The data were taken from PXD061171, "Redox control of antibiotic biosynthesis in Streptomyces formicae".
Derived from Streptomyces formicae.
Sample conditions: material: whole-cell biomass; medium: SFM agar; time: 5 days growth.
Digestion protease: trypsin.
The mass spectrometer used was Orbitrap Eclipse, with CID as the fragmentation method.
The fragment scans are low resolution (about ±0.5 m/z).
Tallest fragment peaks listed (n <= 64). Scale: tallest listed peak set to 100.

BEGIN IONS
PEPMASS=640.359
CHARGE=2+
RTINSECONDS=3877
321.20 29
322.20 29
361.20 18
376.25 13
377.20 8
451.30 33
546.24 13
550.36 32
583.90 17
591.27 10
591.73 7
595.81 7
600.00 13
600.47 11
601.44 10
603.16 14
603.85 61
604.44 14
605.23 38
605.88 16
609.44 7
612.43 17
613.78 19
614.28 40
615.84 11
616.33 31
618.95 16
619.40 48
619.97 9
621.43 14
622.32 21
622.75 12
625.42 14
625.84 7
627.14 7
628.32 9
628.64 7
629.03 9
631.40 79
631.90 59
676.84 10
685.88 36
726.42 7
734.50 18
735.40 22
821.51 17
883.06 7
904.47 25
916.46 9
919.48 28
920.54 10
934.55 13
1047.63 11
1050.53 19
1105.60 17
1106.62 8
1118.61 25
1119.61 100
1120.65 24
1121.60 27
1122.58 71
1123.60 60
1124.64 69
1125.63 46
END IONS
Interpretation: (tmtpro)-ANMLSLGNR
Assignment confidence: 98%
PTMs: a TMTpro tag on the N-terminus
Formula: C47[13C]7H95N15[15N]2O16S
Theoretical neutral mass: 1278.7039 Da
Source protein: Histidine/lysine/arginine/ornithine transport system permease protein HisM (KY5_5401c, A0A291QFC7)
Position in protein: 300-308
Taxon: Streptomyces formicae
Measured neutral mass: 1278.703 Da
Ion assignments: y5 = 546.24 | y8 = 904.47 | b1 = 376.25 | b3 = 621.43 | b4 = 734.50 | b5 = 821.51 | b6 = 934.55 | b8 = 1105.60 | b3-NH3 = 604.44 | b6-H2O = 916.46 | precursor-H2O^2 = 631.40 | b8 M+1 = 1106.62